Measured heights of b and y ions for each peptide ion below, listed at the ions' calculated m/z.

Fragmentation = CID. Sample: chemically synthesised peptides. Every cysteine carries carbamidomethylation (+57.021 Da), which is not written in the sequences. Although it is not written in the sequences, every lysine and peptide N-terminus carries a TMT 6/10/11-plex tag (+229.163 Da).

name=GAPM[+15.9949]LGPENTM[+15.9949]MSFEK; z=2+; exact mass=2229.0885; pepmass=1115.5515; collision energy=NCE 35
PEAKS
358.229=333 <b2> / 376.276=333 <y1> / 936.941=999 <y14^2> / 998.518=333 <b8> / 1232.585=333 <y8> / 1515.702=333 <y11> / 1872.874=333 <y14>

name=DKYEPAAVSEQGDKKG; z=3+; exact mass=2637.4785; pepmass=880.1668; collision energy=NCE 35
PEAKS
345.197=135 <b1> / 395.781=999 <y3^2> / 433.297=162 <y2> / 453.295=27 <y4^2> / 481.805=189 <y5^2> / 497.784=297 <b4^2> / 545.835=324 <y6^2> / 581.829=378 <b6^2>
610.356=108 <y7^2> / 617.348=621 <b7^2> / 653.872=243 <y8^2> / 666.882=459 <b8^2> / 702.455=108 <b2> / 703.406=189 <y9^2> / 710.398=135 <b9^2> / 738.925=135 <y10^2>
774.443=135 <y11^2> / 790.555=405 <y3> / 822.970=972 <y12^2> / 838.948=297 <b11^2> / 865.518=135 <b3> / 867.459=54 <b12^2> / 887.491=27 <y13^2> / 905.582=54 <y4>
924.973=108 <b13^2> / 962.604=297 <y5> / 969.023=81 <y14^2> / 994.561=486 <b4> / 1090.662=135 <y6> / 1091.614=54 <b5> / 1103.602=135 <b14^2> / 1147.652=216 <y15^2>
1162.651=108 <b6> / 1219.705=108 <y7> / 1233.688=432 <b7> / 1306.737=216 <y8> / 1332.756=135 <b8> / 1405.805=54 <y9> / 1476.842=54 <y10> / 1548.831=108 <b10>
1644.932=81 <y12> / 1676.890=54 <b11> / 1848.938=297 <b13>

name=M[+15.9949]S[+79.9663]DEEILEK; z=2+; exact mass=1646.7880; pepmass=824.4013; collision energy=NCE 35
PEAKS
376.276=460 <y1> / 377.206=130 <b1> / 495.289=10 <y6^2> / 505.318=240 <y2> / 544.204=70 <b2> / 552.803=20 <y7^2> / 618.402=370 <y3> / 636.302=150 <y8^2>
659.231=340 <b3> / 731.486=999 <y4> / 788.273=220 <b4> / 860.529=220 <y5> / 917.316=190 <b5> / 989.572=639 <y6> / 1030.400=190 <b6> / 1104.599=390 <y7>
1143.484=110 <b7> / 1271.597=80 <y8> / 1272.527=220 <b8>

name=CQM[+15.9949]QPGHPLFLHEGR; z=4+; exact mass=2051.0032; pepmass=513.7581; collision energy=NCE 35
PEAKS
175.119=10 <y1> / 232.140=50 <y2> / 249.625=70 <y4^2> / 306.167=20 <y5^2> / 361.183=110 <y3> / 369.202=50 <y9^3> / 379.701=30 <y6^2> / 388.209=20 <y10^3>
390.201=50 <b1> / 420.560=200 <y11^3> / 436.243=20 <y7^2> / 463.246=10 <y12^3> / 484.769=270 <y8^2> / 498.242=759 <y4> / 518.259=130 <b2> / 542.747=70 <b7^2>
553.299=120 <y9^2> / 554.944=10 <y14^3> / 564.616=50 <b12^3> / 581.809=40 <y10^2> / 591.273=30 <b8^2> / 607.631=50 <b13^3> / 611.326=60 <y5> / 626.638=50 <b14^3>
630.336=999 <y11^2> / 647.815=40 <b9^2> / 665.295=90 <b3> / 694.365=20 <y12^2> / 721.350=180 <b10^2> / 758.394=60 <y6> / 777.892=170 <b11^2> / 793.353=60 <b4>
871.478=20 <y7> / 947.428=10 <b6> / 968.531=130 <y8>

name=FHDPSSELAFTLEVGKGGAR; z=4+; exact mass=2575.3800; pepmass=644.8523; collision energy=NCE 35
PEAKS
315.166=89 <b3^2> / 359.232=15 <y5^2> / 360.199=15 <y4> / 363.692=30 <b4^2> / 372.563=15 <y9^3> / 377.239=30 <b1> / 387.743=60 <y6^2> / 406.245=30 <y10^3>
407.208=45 <b5^2> / 437.277=119 <y7^2> / 450.724=30 <b6^2> / 455.268=15 <y11^3> / 501.798=194 <y8^2> / 514.298=104 <b2> / 515.246=552 <b7^2> / 516.642=89 <y13^3>
558.340=328 <y9^2> / 559.656=45 <y14^3> / 571.788=477 <b8^2> / 588.667=89 <y15^3> / 607.306=701 <b9^2> / 608.864=373 <y10^2> / 617.677=194 <y16^3> / 629.324=865 <b3>
650.028=15 <y17^3> / 680.840=89 <b10^2> / 682.398=939 <y11^2> / 688.371=45 <y18^3> / 717.917=999 <y12^2> / 726.377=45 <b4> / 731.364=45 <b11^2> / 734.057=89 <y19^3>
739.737=45 <b16^3> / 758.744=30 <b17^3> / 774.478=328 <y6> / 777.751=30 <b18^3> / 787.906=60 <b12^2> / 801.430=164 <b19^3> / 813.409=60 <b5> / 838.980=149 <y14^2>
852.428=75 <b13^2> / 873.547=30 <y7> / 882.496=194 <y15^2> / 900.441=15 <b6> / 901.962=45 <b14^2> / 926.012=75 <y16^2> / 930.472=30 <b15^2> / 974.539=75 <y17^2>

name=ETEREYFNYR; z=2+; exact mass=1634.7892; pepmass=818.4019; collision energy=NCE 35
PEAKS
338.182=73 <y2> / 359.213=171 <b1> / 452.225=49 <y3> / 460.260=97 <b2> / 519.259=24 <b6^2> / 524.254=171 <y7^2> / 588.775=73 <y8^2> / 589.303=487 <b3>
592.793=49 <b7^2> / 599.294=97 <y4> / 639.299=999 <y9^2> / 649.814=244 <b8^2> / 731.346=512 <b9^2> / 745.404=219 <b4> / 762.357=707 <y5> / 874.447=317 <b5>
891.400=366 <y6> / 1037.510=73 <b6> / 1047.501=366 <y7> / 1176.543=24 <y8> / 1184.578=73 <b7> / 1277.591=97 <y9> / 1298.621=122 <b8> / 1461.685=268 <b9>

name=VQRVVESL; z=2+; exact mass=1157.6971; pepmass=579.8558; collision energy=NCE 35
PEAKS
219.134=70 <y2> / 329.239=100 <b1> / 348.177=90 <y3> / 356.737=70 <b4^2> / 406.271=130 <b5^2> / 415.740=20 <y7^2> / 457.297=380 <b2> / 470.793=999 <b6^2>
514.309=380 <b7^2> / 546.313=10 <y5> / 613.398=30 <b3> / 702.414=30 <y6> / 712.467=30 <b4> / 811.535=70 <b5> / 830.473=150 <y7> / 940.578=70 <b6>
1027.610=20 <b7>